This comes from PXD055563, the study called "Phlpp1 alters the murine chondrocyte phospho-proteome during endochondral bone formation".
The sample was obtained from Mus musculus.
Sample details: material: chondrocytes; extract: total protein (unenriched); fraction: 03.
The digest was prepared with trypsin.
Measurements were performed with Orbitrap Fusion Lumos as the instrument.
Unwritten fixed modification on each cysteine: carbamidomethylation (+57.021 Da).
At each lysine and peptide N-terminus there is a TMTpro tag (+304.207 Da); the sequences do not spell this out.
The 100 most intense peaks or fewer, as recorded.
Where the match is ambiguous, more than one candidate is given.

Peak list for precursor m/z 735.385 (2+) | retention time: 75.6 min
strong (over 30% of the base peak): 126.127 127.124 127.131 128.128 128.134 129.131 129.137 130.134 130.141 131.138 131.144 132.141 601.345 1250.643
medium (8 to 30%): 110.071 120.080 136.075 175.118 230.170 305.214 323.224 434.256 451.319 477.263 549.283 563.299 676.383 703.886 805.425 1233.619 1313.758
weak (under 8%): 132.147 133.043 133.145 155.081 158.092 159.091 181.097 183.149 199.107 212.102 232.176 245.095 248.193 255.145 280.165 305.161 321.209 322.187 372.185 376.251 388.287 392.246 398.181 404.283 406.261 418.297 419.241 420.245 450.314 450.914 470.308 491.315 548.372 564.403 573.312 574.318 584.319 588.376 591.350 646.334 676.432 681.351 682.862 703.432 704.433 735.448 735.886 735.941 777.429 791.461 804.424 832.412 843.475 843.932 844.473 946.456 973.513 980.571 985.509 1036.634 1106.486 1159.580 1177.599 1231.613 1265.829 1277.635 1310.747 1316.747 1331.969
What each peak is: reporter 130.141 | reporter 129.131 | reporter 131.138 | reporter 128.128 | reporter 131.144 | reporter 130.134 | reporter 126.127 | reporter 127.131 | reporter 128.134 | reporter 129.137 | reporter 127.124 | reporter 132.141 | y(5)-CH4SO 601.345 | b(4) 805.425 | tag ion 305.214 | y(1) 175.118 | b(3) 676.383 | b(1) 434.256 | b(2) 563.299 | imm F 120.080 | y(2)-NH3 305.161 | y(1)-NH3 158.092 | a(1) 406.261 | reporter 133.145 | reporter 132.147 | y(2) 322.187 | b(6)-CH4SO 985.509 | y(7)-CH4SO 843.475 | a(4) 777.429 | b(8)-H2O 1277.635
Match: EELEPM(ox)VFR
Confidence in the match: very strong
Other contenders: none in contention
Elemental formula: C59[13C]7H105N13[15N]2O20S; Theoretical neutral mass: 1468.7557 Da; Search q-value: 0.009; Taxon: Mus musculus; Precursor neutral mass: 1468.755 Da